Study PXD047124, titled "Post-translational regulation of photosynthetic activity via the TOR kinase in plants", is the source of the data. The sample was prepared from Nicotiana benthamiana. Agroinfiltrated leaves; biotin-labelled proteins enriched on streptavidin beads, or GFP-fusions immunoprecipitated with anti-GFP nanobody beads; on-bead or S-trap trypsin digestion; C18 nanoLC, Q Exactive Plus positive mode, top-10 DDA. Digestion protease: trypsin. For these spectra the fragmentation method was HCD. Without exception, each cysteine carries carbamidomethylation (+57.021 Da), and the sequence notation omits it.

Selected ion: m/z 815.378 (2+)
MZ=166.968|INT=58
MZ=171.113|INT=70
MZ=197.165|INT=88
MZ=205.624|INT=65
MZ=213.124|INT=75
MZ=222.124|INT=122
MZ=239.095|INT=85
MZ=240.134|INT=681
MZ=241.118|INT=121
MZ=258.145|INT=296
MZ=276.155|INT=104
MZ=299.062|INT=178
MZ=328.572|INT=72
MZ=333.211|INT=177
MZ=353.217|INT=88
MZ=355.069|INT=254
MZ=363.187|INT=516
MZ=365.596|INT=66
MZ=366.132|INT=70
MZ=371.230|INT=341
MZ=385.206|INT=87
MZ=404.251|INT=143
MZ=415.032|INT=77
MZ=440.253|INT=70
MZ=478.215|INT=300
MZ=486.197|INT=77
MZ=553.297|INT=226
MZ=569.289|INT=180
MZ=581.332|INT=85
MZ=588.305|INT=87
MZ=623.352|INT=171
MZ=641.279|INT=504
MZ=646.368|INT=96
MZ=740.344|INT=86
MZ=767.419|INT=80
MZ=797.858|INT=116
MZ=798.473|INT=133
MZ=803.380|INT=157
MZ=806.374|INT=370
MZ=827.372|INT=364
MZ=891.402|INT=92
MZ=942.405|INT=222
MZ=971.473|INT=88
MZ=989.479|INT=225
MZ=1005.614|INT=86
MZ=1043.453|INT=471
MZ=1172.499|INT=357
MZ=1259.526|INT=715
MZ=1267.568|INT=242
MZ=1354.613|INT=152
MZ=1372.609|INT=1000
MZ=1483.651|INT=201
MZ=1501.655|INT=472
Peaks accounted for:
m/z 276.155: y2 +EK
m/z 363.187: y3 +S
m/z 478.215: y4 +D
m/z 641.279: y5 +Y
m/z 740.344: y6 +V
m/z 827.372: y7 +S
m/z 942.405: y8 +D
m/z 1043.453: y9 +T
m/z 1172.499: y10 +E
m/z 1259.526: y11 +S
m/z 1372.609: y12 +L
m/z 1501.655: y13 +E
m/z 258.145: b2 +KE
m/z 371.230: b3 +L
m/z 803.380: b7
m/z 989.479: b9 +SV
m/z 1267.568: b11 +YD
m/z 1354.613: b12 +S
m/z 1483.651: b13 +E
m/z 240.134: b2-H2O
m/z 241.118: b2-NH3
m/z 353.217: b3-H2O
m/z 440.253: b4-H2O
m/z 569.289: b5-H2O
m/z 971.473: b9-H2O
m/z 806.374: prec-H2O 2+
m/z 366.132: YDS internal
Top candidate: KELSETDSVYDSEK (very strong, 99%)
PTMs: none; Matched intensity: 75%; Bonds covered: 13 of 13; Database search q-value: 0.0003; Residues the ladder does not order: none